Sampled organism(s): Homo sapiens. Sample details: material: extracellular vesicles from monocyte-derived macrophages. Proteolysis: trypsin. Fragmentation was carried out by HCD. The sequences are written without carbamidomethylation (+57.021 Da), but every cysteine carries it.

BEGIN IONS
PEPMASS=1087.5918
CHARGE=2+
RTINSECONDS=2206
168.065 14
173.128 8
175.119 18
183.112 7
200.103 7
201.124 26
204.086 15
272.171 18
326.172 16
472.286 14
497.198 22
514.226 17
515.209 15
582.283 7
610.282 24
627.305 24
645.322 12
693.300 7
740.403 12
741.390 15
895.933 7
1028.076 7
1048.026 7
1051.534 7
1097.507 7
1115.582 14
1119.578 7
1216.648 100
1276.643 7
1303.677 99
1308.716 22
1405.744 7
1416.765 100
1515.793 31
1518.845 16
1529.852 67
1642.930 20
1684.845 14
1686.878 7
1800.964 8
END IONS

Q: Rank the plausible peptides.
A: QASSGTIILSPAMQAFVSLPR
Certainty: secure, 99%
Alternatives: nothing close

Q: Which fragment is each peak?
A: [(175.119, "y1 +R"), (272.171, "y2 +P"), (472.286, "y4 +SL"), (1216.648, "y11"), (1303.677, "y12 +S"), (1416.765, "y13 +L"), (1529.852, "y14 +I"), (1642.930, "y15 +I"), (200.103, "b2 +QA"), (645.322, "b7"), (514.226, "b6-H2O"), (515.209, "b6-NH3"), (627.305, "b7-H2O"), (173.128, "LS-CO internal"), (183.112, "LS-H2O internal"), (201.124, "LS internal")]